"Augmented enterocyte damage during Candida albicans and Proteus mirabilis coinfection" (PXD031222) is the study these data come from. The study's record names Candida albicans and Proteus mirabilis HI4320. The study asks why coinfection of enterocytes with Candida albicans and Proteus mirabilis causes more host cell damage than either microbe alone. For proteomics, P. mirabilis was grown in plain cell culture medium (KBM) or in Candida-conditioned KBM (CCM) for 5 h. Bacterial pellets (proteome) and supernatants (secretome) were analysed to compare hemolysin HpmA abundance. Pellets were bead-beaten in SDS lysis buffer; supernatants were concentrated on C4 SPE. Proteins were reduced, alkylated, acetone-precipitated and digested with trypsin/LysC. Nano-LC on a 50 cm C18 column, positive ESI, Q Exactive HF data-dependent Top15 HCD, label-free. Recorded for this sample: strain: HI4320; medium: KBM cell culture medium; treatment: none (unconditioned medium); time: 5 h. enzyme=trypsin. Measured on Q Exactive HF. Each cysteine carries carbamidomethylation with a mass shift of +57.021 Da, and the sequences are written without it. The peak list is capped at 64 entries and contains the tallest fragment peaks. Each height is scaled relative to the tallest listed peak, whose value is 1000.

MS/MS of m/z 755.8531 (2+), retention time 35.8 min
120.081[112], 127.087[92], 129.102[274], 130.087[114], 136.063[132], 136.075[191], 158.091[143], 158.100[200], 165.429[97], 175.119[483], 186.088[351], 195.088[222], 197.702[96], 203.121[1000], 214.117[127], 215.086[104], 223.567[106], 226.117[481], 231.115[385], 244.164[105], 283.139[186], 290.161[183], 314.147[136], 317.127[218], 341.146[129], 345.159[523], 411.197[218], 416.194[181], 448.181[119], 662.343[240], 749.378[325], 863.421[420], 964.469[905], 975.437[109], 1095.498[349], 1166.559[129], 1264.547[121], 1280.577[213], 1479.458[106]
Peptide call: MVNAMTNSSASIER, 99%
Calculated monoisotopic mass: 1509.6916 Da | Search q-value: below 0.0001 | From protein: Flagellar hook-associated protein 2 (fliD, B4EYK6) | Residues: 456-469 | Protein's organism: Proteus mirabilis | Measured neutral mass: 1509.692 Da | Order taken from the database: M1-V2, S9-E13
Fragment ions:
120.081[112] (?), 127.087[92] (?), 129.102[274] (?), 130.087[114] (?), 136.063[132] (?), 136.075[191] (?), 158.091[143] (y1-NH3+), 158.100[200] (?), 165.429[97] (?), 175.119[483] (y1+), 186.088[351] (int NA), 195.088[222] (?), 197.702[96] (?), 203.121[1000] (a2+), 214.117[127] (int VN), 215.086[104] (?), 223.567[106] (?), 226.117[481] (?), 231.115[385] (b2+), 244.164[105] (?), 283.139[186] (?), 290.161[183] (?), 314.147[136] (?), 317.127[218] (int NAM), 341.146[129] (?), 345.159[523] (b3+), 411.197[218] (?), 416.194[181] (b4+), 448.181[119] (?), 662.343[240] (y6+), 749.378[325] (y7+), 863.421[420] (y8+), 964.469[905] (y9+), 975.437[109] (?), 1095.498[349] (y10+), 1166.559[129] (y11+), 1264.547[121] (?), 1280.577[213] (y12+), 1479.458[106] (?)